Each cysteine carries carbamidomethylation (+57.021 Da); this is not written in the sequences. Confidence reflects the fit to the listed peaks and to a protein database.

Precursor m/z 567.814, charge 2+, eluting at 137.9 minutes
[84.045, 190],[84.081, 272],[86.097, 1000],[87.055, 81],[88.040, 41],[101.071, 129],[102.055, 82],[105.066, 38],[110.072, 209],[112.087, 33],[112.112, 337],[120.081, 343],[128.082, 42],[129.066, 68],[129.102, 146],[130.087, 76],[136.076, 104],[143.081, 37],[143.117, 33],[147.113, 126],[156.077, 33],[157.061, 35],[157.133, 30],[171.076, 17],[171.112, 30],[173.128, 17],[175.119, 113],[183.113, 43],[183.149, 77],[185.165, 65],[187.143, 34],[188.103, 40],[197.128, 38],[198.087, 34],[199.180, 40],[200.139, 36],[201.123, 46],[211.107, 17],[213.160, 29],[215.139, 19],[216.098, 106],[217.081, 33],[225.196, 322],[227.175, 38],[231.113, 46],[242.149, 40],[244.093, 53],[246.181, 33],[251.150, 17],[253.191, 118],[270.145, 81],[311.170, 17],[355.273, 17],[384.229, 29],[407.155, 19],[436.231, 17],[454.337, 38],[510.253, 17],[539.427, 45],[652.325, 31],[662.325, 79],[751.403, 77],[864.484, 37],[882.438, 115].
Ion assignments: 147.11 (y1 +K) | 246.18 (y2 +V) | 652.33 (y5 +YNE) | 751.40 (y6 +V) | 882.44 (y7 +M) | 253.19 (b2 +(+26)-LL) | 384.23 (b3 +M) | 129.10 (y1-H2O) | 130.09 (y1-NH3) | 112.11 (a1) | 225.20 (a2) | 216.10 (int NE-CO) | 244.09 (int NE) | 407.16 (int YNE) | 84.05 (imm. E-H2O) | 84.08 (imm. K-NH3) | 86.10 (imm. L/I) | 87.06 (imm. N) | 102.06 (imm. E) | 136.08 (imm. Y)
Best candidate: (+26)-LLMVYNEVK, 60%
Neutral mass: 1133.613 Da

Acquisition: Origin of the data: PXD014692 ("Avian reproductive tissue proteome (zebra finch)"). In terms of species, the sample is from Taeniopygia guttata. The sample: run type: fraction series; extract: RIPA buffer protein extract, SDS-PAGE in-gel tryptic digest. Proteolytic enzyme: trypsin. For these measurements the instrument was Q Exactive and fragmentation was done by HCD.